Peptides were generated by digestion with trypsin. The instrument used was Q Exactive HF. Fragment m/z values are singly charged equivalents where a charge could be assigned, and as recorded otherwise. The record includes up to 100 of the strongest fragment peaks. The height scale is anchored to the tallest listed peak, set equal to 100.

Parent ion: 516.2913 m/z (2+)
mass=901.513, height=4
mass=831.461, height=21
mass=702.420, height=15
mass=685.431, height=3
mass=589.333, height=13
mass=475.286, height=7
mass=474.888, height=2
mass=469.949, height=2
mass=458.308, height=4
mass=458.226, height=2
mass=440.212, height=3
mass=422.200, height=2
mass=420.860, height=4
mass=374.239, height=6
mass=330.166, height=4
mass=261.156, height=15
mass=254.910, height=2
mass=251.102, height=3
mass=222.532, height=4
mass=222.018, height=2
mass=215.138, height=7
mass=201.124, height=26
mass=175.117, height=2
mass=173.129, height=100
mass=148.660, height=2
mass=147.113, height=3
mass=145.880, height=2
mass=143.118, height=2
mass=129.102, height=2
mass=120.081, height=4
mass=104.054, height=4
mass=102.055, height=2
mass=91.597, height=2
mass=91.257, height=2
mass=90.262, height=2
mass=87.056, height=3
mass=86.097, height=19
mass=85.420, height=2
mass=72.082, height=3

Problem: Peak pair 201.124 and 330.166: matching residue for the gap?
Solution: Spacing 129.042 -> glutamate (E), residue mass 129.043.

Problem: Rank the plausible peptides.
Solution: SLEINTLGGK 0.99

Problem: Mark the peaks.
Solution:
147.113: y1
261.156: y3
374.239: y4
475.286: y5
589.333: y6
702.420: y7
831.461: y8
201.124: b2
330.166: b3
129.102: y1-H2O
173.129: a2
215.138: internal-TL
458.226: internal-EINT
86.097: immonium L/I
87.056: immonium N
102.055: immonium E